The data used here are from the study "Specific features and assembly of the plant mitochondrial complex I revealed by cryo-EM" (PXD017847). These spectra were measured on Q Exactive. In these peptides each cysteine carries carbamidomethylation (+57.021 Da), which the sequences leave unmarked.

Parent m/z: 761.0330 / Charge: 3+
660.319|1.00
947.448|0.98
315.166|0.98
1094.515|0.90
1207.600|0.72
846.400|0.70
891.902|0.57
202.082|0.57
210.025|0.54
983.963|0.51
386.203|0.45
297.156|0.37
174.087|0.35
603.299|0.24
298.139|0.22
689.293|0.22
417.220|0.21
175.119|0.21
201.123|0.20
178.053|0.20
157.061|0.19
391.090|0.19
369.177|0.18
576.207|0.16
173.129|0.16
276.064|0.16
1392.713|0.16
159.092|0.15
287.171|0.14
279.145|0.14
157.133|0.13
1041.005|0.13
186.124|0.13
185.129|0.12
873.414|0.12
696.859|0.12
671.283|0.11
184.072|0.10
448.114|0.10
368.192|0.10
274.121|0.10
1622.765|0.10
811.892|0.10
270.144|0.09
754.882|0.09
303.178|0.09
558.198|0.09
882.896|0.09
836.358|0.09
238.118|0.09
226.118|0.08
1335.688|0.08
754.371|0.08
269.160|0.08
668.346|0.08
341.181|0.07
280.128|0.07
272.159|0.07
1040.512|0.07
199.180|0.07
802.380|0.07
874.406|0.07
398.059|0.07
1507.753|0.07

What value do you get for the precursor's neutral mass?
2280.077 Da. Working: subtract the proton mass 1.00728 from the m/z, then multiply by 3.

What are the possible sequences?
NSLAICDDGKLFTWGWNQR
ID confidence: very strong, 99%

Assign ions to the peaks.
157.133  int(LA-CO)
159.092  immonium W
173.129  int(SL-CO)
174.087  a2
175.119  y1
184.072  b2-H2O
185.129  int(LA)
186.124  int(GK)
201.123  int(SL)
202.082  b2
272.159  int(SLA)
274.121  int(IC)
276.064  int(CD)
287.171  a3
297.156  b3-H2O
298.139  b3-NH3
303.178  y2
315.166  b3
368.192  b4-H2O
369.177  b4-NH3
386.203  b4
391.090  int(CDD)
417.220  y3
448.114  int(CDDG)
603.299  y4
660.319  y5
668.346  y10^2
696.859  y11^2
754.371  y12^2
754.882  y12^2+i
802.380  b14-H2O^2
811.892  y13^2
846.400  y6
882.896  y14-H2O^2
891.902  y14^2
947.448  y7
983.963  y16^2
1040.512  y17^2
1041.005  y17^2+i
1094.515  y8
1207.600  y9
1335.688  y10
1392.713  y11
1507.753  y12
1622.765  y13